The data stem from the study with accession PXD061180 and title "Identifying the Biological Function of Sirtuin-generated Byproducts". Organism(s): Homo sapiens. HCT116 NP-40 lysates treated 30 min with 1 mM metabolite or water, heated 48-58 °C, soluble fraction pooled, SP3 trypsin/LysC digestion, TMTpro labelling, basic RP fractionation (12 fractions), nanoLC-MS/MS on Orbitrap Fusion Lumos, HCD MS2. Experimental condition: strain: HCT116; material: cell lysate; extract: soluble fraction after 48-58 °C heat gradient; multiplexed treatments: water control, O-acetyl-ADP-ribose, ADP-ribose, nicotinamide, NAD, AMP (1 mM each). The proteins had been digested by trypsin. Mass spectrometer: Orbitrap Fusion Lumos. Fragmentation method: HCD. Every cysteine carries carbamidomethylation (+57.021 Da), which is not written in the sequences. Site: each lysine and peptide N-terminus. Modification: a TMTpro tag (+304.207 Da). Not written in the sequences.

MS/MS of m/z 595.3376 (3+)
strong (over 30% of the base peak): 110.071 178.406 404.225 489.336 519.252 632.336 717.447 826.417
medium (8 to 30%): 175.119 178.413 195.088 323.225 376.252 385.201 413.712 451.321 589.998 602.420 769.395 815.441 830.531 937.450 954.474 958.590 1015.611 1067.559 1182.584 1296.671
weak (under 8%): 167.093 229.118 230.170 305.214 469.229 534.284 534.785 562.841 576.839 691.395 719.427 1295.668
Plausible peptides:
#1 ALLDLQGHLDAASR	99%
Modifications: only the fixed ones | Elemental formula: C71[13C]7H131N21[15N]2O24 | Theoretical neutral mass: 1782.9913 Da | Error: -0.2 ppm | Backbone bonds with an ion: 11 of 13 | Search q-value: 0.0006 | Protein: Rab11 family-interacting protein 5 (RAB11FIP5, Q9BXF6) | Residues: 320-333 | Taxon: Homo sapiens
Matched peaks: immonium H = 110.07, GH-CO internal = 167.09, y1 = 175.12, GH internal = 195.09, LD internal = 229.12, intact tag = 305.21, b1 = 376.25, y7++ = 385.20, y4 = 404.23, y8++ = 413.71, y9-NH3++ = 469.23, b2 = 489.34, y5 = 519.25, y10++ = 534.28, y10++ 13C = 534.79, b8++ = 576.84, b3 = 602.42, y6 = 632.34, b4 = 717.45, y7 = 769.40, y8 = 826.42, b5 = 830.53, y9-NH3 = 937.45, y9 = 954.47, b6 = 958.59, b7 = 1015.61, y10 = 1067.56, y11 = 1182.58, y12 = 1295.67, y12 13C = 1296.67